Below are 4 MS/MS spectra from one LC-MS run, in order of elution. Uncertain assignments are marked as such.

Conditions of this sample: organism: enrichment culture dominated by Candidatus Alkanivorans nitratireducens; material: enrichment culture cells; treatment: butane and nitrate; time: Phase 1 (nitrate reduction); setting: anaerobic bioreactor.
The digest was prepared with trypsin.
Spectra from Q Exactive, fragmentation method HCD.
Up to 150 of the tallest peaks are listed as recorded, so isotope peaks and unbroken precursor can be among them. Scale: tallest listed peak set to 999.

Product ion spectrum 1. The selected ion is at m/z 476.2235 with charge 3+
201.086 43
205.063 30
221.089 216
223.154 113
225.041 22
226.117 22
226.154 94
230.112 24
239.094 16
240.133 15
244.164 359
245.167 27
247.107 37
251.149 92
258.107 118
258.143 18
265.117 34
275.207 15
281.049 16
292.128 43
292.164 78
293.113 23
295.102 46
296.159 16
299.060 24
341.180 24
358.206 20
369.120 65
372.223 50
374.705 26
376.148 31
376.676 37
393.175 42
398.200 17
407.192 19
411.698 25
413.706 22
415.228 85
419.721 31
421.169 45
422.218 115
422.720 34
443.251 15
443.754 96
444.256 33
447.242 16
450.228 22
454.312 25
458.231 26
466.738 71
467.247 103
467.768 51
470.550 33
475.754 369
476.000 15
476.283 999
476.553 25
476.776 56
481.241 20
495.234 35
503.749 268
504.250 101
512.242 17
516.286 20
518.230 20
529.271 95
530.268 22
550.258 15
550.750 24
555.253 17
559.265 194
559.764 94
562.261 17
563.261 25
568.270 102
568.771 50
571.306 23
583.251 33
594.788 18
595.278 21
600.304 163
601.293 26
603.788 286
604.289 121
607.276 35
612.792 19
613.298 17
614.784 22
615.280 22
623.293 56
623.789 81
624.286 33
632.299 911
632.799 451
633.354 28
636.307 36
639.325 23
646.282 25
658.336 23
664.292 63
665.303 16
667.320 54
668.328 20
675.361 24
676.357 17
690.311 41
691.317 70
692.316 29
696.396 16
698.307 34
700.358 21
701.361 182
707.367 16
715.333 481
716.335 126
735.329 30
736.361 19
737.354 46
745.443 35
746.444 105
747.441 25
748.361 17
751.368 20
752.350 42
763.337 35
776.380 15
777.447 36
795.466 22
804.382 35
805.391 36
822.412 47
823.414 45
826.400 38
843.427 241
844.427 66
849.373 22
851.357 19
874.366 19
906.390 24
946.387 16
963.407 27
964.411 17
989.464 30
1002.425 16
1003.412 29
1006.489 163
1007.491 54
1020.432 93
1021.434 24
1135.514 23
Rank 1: none found

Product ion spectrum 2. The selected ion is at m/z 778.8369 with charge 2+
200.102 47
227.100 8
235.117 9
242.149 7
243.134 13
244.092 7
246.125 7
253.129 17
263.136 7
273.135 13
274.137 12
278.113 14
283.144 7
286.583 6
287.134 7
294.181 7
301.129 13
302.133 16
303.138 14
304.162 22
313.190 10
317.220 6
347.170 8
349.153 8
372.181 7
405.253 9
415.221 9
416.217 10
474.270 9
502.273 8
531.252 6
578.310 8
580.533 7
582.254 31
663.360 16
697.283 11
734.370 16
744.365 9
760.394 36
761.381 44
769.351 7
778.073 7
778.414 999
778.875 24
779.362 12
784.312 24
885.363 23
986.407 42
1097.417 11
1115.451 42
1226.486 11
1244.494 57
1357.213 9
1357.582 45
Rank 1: AQIEETTSDYDRE
Confidence in the match: 99%
Fragment matches: 200.10 is b2, 242.15 is int QI, 243.13 is int IE, 287.13 is y2-NH3, 304.16 is y2, 313.19 is b3, 582.25 is y4, 697.28 is y5, 784.31 is y6, 885.36 is y7, 986.41 is y8, 1115.45 is y9, 1226.49 is y10-H2O, 1244.49 is y10, 1357.58 is y11

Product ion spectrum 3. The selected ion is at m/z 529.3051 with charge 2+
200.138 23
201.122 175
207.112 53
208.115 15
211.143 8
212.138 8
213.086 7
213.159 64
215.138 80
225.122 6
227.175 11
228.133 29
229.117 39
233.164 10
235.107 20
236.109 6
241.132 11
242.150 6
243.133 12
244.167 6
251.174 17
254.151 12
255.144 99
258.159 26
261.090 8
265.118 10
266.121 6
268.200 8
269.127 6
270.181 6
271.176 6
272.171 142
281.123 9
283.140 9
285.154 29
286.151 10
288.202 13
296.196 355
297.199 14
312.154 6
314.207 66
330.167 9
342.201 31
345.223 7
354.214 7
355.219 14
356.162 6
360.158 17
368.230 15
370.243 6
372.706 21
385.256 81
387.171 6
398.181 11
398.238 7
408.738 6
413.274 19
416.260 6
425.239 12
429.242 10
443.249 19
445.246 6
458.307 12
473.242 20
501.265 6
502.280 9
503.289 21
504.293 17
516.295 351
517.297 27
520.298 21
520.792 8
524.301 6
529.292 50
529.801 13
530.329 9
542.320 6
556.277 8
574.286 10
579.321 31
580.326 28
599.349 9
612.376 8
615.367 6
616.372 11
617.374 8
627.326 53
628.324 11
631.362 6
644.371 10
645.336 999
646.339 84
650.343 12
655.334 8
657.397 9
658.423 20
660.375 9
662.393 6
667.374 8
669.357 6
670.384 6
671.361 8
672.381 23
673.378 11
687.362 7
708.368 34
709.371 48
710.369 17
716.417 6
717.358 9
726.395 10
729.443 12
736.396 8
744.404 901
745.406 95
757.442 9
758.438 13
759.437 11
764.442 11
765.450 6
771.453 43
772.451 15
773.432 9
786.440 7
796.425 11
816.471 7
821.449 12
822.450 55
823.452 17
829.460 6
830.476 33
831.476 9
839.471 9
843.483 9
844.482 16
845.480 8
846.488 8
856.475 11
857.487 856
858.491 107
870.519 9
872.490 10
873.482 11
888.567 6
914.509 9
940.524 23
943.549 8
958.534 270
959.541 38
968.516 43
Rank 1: VTLVEMLPR
Confidence in the match: 99%
Fragment matches: 201.12 is b2, 211.14 is int LP, 213.16 is int LV, 215.14 is int TL, 229.12 is int VE, 255.14 is y2-NH3, 261.09 is int EM, 272.17 is y2, 296.20 is b3-H2O, 297.20 is b3-H2O iso1, 314.21 is b3, 342.20 is int LVE, 360.16 is int VEM, 368.23 is y3-NH3, 372.71 is y6 2+, 385.26 is y3, 413.27 is b4, 443.25 is int TLVE, 473.24 is int LVEM, 516.30 is y4, 517.30 is y4 iso1, 520.30 is parent-H2O 2+, 520.79 is parent-NH3 2+, 524.30 is b5-H2O, 542.32 is b5, 627.33 is y5-H2O, 628.32 is y5-H2O iso1, 645.34 is y5, 646.34 is y5 iso1, 726.40 is y6-H2O, 744.40 is y6, 745.41 is y6 iso1, 786.44 is b7, 839.47 is y7-H2O, 857.49 is y7, 858.49 is y7 iso1, 940.52 is y8-H2O, 958.53 is y8, 959.54 is y8 iso1

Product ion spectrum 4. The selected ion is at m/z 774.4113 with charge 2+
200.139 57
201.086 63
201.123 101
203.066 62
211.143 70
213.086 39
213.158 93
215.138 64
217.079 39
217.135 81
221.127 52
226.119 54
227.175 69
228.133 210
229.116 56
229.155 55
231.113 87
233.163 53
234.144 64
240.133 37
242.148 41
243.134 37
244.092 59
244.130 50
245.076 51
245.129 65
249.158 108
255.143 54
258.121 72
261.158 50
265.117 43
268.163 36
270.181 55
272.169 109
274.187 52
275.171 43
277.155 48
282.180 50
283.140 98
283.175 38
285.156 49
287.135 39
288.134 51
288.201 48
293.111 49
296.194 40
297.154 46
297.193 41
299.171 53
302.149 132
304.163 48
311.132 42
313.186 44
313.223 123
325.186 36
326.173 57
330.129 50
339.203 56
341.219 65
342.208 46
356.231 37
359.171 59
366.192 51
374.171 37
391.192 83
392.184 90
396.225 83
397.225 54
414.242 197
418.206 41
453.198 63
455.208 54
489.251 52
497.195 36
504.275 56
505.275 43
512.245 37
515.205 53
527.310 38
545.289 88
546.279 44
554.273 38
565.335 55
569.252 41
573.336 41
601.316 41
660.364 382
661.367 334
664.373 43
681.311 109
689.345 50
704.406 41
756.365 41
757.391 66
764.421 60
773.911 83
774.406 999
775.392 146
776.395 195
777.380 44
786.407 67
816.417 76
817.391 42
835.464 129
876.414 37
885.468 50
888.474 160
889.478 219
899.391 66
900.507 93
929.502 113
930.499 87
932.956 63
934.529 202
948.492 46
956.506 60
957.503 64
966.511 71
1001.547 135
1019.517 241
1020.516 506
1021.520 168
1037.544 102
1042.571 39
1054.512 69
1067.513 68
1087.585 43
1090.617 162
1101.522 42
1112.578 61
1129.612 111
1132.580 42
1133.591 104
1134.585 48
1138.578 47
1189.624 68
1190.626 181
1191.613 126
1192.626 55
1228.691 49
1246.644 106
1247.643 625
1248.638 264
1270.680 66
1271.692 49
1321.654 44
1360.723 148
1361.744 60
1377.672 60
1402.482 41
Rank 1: SVIGGIMLDGVLSER as its M+2 isotope
Confidence in the match: 90%
Fragment matches: 282.18 is b3-H2O, 287.14 is y2-NH3, 304.16 is y2, 339.20 is b4-H2O, 374.17 is y3-NH3, 391.19 is y3, 396.23 is b5-H2O, 414.24 is b5, 504.28 is y4, 505.28 is y4 iso1, 527.31 is b6, 660.36 is y6, 661.37 is y6 iso1, 757.39 is y7-H2O, 764.42 is parent-H2O 2+, 888.47 is y8, 889.48 is y8 iso1, 1019.52 is y9, 1020.52 is y9 iso1, 1021.52 is y9 iso2, 1042.57 is b11, 1132.58 is y10, 1133.59 is y10 iso1, 1134.59 is y10 iso2, 1189.62 is y11, 1190.63 is y11 iso1, 1246.64 is y12, 1247.64 is y12 iso1, 1248.64 is y12 iso2